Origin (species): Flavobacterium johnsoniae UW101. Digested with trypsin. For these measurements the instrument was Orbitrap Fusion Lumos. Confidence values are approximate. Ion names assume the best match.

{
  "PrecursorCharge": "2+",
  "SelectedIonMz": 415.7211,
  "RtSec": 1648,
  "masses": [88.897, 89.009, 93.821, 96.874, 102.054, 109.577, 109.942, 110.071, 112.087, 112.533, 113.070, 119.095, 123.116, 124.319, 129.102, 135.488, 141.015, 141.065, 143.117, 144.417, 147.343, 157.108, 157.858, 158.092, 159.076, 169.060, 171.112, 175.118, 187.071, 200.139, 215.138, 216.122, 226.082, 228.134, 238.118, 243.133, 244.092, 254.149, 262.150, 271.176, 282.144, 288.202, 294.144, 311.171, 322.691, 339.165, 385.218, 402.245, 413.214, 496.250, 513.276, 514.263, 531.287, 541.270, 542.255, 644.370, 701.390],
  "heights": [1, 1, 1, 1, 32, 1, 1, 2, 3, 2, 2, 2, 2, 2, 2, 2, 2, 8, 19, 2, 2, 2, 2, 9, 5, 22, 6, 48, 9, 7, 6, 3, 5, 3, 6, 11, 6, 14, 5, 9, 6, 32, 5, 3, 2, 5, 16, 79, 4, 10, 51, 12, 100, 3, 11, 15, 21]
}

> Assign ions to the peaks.
175.118 y(1), 288.202 y(2), 402.245 y(3), 531.287 y(4), 644.370 y(5), 322.691 y(5)^2, 701.390 y(6), 187.071 b(2), 157.108 y(1)-H2O, 158.092 y(1)-NH3, 271.176 y(2)-NH3, 385.218 y(3)-NH3, 513.276 y(4)-H2O, 514.263 y(4)-NH3, 169.060 b(2)-H2O, 282.144 b(3)-H2O, 102.054 a(1), 159.076 a(2), 143.117 internal GL-CO, 171.112 internal GL, 200.139 internal NL-CO, 215.138 internal LE-CO, 226.082 internal EN-H2O, 228.134 internal NL, 243.133 internal LE, 244.092 internal EN, 112.087 Imm-R-NH3

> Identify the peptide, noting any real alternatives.
EGLENLR
Est. probability: 0.99